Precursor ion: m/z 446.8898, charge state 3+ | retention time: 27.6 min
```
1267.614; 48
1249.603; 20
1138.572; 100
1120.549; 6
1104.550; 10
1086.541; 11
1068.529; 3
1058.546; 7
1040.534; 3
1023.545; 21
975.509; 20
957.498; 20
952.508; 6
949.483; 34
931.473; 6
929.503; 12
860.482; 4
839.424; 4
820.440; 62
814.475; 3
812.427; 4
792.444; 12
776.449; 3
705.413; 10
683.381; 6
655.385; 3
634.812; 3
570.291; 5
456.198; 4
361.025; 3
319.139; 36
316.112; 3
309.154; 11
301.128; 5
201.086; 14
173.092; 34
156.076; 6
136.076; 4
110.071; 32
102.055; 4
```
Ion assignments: 319.139 (y2 +HY), 456.198 (y3 +H), 839.424 (y6 +RNL), 952.508 (y7 +I), 1023.545 (y8 +A), 1138.572 (y9 +D), 1267.614 (y10 +E), 201.086 (b2 +AE), 316.112 (b3 +D), 301.128 (y2-H2O), 1249.603 (y10-H2O), 570.291 (b10-H2O^2), 173.092 (a2), 102.055 (imm E), 110.071 (imm H), 136.076 (imm Y)
Ranked matches:
* AEDAIRNLHHY: 99%
Monoisotopic mass: 1337.6476 Da
Precursor mass error: -0.1 ppm
Share of listed intensity explained: 56%
Stretches of unproven order: R6-L8, H10-Y11

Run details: Sample origin: Homo sapiens. Sample details: strain: C8166; material: T cell line cells; treatment: HIV-1 IIIB infection; extract: HLA class I-bound peptides (W6/32 immunoprecipitation). Protease: none. The instrument in this experiment was Orbitrap Fusion Lumos.